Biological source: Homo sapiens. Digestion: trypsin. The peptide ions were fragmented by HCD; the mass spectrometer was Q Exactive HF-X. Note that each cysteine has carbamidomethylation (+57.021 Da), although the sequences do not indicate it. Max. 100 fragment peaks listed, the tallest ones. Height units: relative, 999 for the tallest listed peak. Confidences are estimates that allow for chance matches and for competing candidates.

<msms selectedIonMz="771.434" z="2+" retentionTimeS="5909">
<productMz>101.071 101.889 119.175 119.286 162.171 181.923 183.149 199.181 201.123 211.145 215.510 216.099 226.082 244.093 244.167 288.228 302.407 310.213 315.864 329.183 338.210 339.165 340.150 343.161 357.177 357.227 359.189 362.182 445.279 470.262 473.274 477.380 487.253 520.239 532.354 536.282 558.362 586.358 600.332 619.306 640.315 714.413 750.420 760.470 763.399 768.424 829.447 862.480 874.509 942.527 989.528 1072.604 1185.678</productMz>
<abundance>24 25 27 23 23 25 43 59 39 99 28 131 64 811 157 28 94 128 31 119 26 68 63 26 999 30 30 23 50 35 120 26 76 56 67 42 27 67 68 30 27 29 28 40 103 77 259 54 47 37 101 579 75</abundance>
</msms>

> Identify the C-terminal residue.
K, that is, lysine.

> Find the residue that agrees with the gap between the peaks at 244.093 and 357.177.
The gap comes to 113.084. The residue that fits is leucine or isoleucine (L/I), residue mass 113.084.

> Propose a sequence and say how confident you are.
NELIPLVYIQDPK
P(correct): 0.99

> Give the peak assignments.
357.18: b3 | 244.09: b2 | 1072.60: y9 | 244.17: y2 | 216.10: a2 | 310.21: internal-PLV | 473.27: internal-PLVY | 329.18: a3 | 763.40: y6 | 211.15: internal-IP | 487.25: y4 | 1185.68: y10 | 600.33: y5 | 339.17: b3-H2O | 586.36: internal-PLVYI | 226.08: b2-H2O | 340.15: b3-NH3 | 520.24: internal-YIQD | 862.48: y7 | 183.15: internal-IP-CO | 942.53: b8 | 470.26: b4 | 359.19: y3 | 714.41: y12 2+ | 101.07: immonium Q

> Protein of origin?
Alpha-2-macroglobulin (A2M, P01023), residues 159 to 171.

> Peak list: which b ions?
b2, b3, b4 and b8.